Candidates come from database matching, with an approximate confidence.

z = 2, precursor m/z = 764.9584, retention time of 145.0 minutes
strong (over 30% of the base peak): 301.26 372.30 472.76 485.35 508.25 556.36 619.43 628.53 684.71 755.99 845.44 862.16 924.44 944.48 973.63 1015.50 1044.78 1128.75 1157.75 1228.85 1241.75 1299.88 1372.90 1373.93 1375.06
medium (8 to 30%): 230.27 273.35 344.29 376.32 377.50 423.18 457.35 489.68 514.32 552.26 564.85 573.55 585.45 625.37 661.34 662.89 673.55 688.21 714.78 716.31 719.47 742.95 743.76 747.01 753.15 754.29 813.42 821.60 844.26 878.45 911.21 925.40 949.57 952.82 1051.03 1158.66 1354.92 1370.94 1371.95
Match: (+229.16)-AALAC(+57.02)EVALLLR (0.99)
Calculated mass: 1527.9010 Da
Error: +0.8 ppm
Explained intensity: 55%
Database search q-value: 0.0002
From protein: Hect e3 ubiquitin (PAPYR_5611, A0ABQ8UHC6)
Position in protein: 1658-1669
Taxon: Paratrimastix pyriformis
Order taken from the database: none
Peak assignments: b(6) = 845.44, y(9) = 1044.78, y(6) = 684.71, y(11) = 1228.85, b(8) = 1015.50, y(8) = 973.63, b(2) = 372.30, b(4) = 556.36, b(3) = 485.35, y(10) = 1157.75, b(9) = 1128.75, b(1) = 301.26, precursor-H2O 2+ = 755.99, b(7) = 944.48, b(10) = 1241.75, a(1) = 273.35, y(5) = 585.45, y(7) = 813.42, b(11) = 1354.92, b(5) = 716.31, a(2) = 344.29, a(3) = 457.35, y(4) = 514.32, y(10) 13C = 1158.66

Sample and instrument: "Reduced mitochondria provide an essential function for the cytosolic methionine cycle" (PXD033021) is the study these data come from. The sample is from Paratrimastix pyriformis. Proteins were digested with trypsin. Fragmentation was carried out by CID, with Orbitrap Fusion as the instrument. MS2 resolution: low (0.5 m/z tolerance).